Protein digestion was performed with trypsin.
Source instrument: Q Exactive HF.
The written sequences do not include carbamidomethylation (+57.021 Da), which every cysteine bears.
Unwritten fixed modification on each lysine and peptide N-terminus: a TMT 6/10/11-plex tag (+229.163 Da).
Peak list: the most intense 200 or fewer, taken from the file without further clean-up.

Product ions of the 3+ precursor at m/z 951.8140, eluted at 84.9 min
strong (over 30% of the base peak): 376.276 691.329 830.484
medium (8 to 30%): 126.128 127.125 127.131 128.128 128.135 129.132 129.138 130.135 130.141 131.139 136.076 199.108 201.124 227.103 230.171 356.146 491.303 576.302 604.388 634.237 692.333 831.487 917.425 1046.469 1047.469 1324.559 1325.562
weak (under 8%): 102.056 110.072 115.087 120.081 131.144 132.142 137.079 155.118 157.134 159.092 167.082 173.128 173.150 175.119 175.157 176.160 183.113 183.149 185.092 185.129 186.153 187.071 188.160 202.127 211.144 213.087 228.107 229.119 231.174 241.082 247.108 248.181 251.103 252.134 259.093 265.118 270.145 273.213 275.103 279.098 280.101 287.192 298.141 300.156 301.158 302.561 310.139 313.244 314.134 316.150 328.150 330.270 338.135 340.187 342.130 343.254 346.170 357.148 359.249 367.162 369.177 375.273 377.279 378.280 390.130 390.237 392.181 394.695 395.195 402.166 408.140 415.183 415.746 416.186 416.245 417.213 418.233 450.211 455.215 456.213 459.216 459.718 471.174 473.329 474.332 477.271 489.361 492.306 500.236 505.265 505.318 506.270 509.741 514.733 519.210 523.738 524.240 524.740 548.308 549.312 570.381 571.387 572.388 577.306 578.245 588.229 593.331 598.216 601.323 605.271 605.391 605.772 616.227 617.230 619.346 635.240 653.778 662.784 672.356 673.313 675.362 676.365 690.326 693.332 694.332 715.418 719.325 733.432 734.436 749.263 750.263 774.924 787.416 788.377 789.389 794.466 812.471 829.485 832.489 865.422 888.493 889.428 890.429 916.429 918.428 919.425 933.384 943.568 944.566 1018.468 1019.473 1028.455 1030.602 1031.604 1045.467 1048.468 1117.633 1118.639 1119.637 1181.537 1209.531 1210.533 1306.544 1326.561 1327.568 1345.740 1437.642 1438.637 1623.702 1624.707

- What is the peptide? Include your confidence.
  GMSADPEEYDLADLSSLPEIDK
Certainty: almost certain, 99%
Could also be: n/a

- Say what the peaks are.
  102.056: immonium E; 126.128: reporter ion; 127.125: reporter ion; 127.131: reporter ion; 128.128: reporter ion; 128.135: reporter ion; 129.132: reporter ion; 129.138: reporter ion; 130.135: reporter ion; 130.141: reporter ion; 131.139: reporter ion; 131.144: reporter ion; 132.142: reporter ion+i; 136.076: immonium Y; 137.079: immonium Y+i; 157.134: internal LA-CO; 173.128: internal LS-CO; 183.113: internal LS-H2O; 183.149: internal LP-CO; 185.092: internal DP-CO; 185.129: internal LA; 187.071: internal AD; 199.108: internal PE-CO; 201.124: internal LS; 202.127: internal LS+i; 211.144: internal LP; 213.087: internal DP; 227.103: internal PE; 228.107: internal PE+i; 229.119: internal DL; 230.171: intact tag; 231.174: intact tag+i; 241.082: internal EE-H2O; 251.103: internal YD-CO; 259.093: internal EE; 279.098: internal YD; 280.101: internal YD+i; 287.192: b1; 298.141: internal DLS-H2O; 300.156: internal DLA; 301.158: internal DLA+i; 316.150: internal DLS; 338.135: internal PEE-H2O; 340.187: internal LPE; 342.130: internal DPE; 356.146: internal PEE; 357.148: internal PEE+i; 359.249: y1-NH3; 376.276: y1; 377.279: y1+i; 378.280: y1+2i; 390.130: internal EYD-H2O; 390.237: a2; 392.181: internal YDL; 408.140: internal EYD; 415.183: internal DLAD; 415.746: y5²⁺; 416.186: internal DLAD+i; 416.245: y5²⁺+i; 418.233: b2; 455.215: internal PEID; 471.174: internal DPEE; 477.271: a3; 491.303: y2; 492.306: y2+i; 505.265: b3; 506.270: b3+i; 519.210: internal PEEY; 548.308: a4; 549.312: a4+i; 576.302: b4; 577.306: b4+i; 604.388: y3; 605.391: y3+i; 634.237: internal PEEYD; 635.240: internal PEEYD+i; 673.313: b5-H2O; 691.329: b5; 692.333: b5+i; 693.332: b5+2i; 694.332: b5+3i; 715.418: y4-H2O; 733.432: y4; 734.436: y4+i; 788.377: b6; 812.471: y5-H2O; 830.484: y5; 831.487: y5+i; 832.489: y5+2i; 889.428: a7; 890.429: a7+i; 917.425: b7; 918.428: b7+i; 919.425: b7+2i; 943.568: y6; 944.566: y6+i; 1018.468: a8; 1019.473: a8+i; 1028.455: b8-H2O; 1030.602: y7; 1031.604: y7+i; 1046.469: b8; 1047.469: b8+i; 1048.468: b8+2i; 1117.633: y8; 1118.639: y8+i; 1119.637: y8+2i; 1181.537: a9; 1209.531: b9; 1210.533: b9+i; 1306.544: b10-H2O; 1324.559: b10; 1325.562: b10+i; 1326.561: b10+2i; 1327.568: b10+3i; 1345.740: y10; 1437.642: b11; 1438.637: b11+i; 1623.702: b13; 1624.707: b13+i

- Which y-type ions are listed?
  y1, y2, y3, y4, y5, y6, y7, y8 and y10.

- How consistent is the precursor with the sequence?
  m/z (calc) = 951.8087; error = +5.6 ppm.